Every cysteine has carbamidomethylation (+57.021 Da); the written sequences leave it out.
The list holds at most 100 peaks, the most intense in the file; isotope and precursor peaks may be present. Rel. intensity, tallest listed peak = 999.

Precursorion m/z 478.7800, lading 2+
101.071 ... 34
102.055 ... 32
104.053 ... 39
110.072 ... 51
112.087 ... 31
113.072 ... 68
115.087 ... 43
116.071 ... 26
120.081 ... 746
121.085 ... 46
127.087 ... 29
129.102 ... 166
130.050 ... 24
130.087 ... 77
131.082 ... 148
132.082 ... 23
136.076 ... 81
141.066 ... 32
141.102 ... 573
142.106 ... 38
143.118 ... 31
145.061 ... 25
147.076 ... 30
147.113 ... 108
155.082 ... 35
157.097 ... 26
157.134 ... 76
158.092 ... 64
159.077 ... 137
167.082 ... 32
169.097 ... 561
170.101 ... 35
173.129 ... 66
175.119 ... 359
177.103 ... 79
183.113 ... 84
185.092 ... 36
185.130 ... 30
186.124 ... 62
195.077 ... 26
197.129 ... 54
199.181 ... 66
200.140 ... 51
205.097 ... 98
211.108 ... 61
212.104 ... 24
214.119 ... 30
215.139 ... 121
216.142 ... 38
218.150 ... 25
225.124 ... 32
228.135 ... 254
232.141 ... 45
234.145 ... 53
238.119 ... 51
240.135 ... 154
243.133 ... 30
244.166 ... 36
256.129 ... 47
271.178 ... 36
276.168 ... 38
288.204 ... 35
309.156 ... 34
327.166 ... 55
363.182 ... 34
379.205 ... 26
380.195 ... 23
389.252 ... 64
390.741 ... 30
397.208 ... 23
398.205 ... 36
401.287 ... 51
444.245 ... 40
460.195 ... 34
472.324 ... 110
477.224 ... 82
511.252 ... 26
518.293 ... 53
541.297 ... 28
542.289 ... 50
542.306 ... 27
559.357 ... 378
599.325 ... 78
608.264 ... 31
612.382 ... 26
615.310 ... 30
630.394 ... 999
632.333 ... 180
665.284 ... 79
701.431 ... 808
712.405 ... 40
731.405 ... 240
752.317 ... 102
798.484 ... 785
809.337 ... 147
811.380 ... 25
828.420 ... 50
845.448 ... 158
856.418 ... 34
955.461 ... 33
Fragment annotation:
175.119	y1 +R
288.204	y2 +I
401.287	y3 +L
472.324	y4 +A
559.357	y5 +S
630.394	y6 +A
701.431	y7 +A
798.484	y8 +P
159.077	b2 +AS
256.129	b3 +P
327.166	b4 +A
398.205	b5 +A
158.092	y1-NH3
271.178	y2-NH3
612.382	y6-H2O
390.741	y8-H2O 2+
141.066	b2-H2O
238.119	b3-H2O
309.156	b4-H2O
380.195	b5-H2O
131.082	a2
228.135	a3
141.102	PA-CO internal
157.097	SP-CO internal
157.134	AL-CO internal
167.082	SP-H2O internal
169.097	PA internal
185.092	SP internal
185.130	AL internal
240.135	PAA internal
112.087	immonium R-NH3
142.106	PA-CO internal isotope
170.101	PA internal isotope
Assignment: ASPAASALIR, secure
Modified residues: none
Molecular formula: C41H73N13O13
Mass error: +0.4 ppm
Backbone bonds with an ion: 8 of 9
From protein: Serine/threonine-protein kinase ATR (ATR, Q13535)
Organism: Homo sapiens
Precursor neutral mass: 955.545 Da

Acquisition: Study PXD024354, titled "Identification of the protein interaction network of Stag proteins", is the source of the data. The sample was obtained from Homo sapiens. Conditions of this sample: strain: HCT116 RAD21-mAID-mClover OsTIR1; material: chromatin-bound protein immunoprecipitate. Protein digestion was performed with trypsin. Instrument = Q Exactive. The software merged each recognised isotope cluster into one peak at charge 1.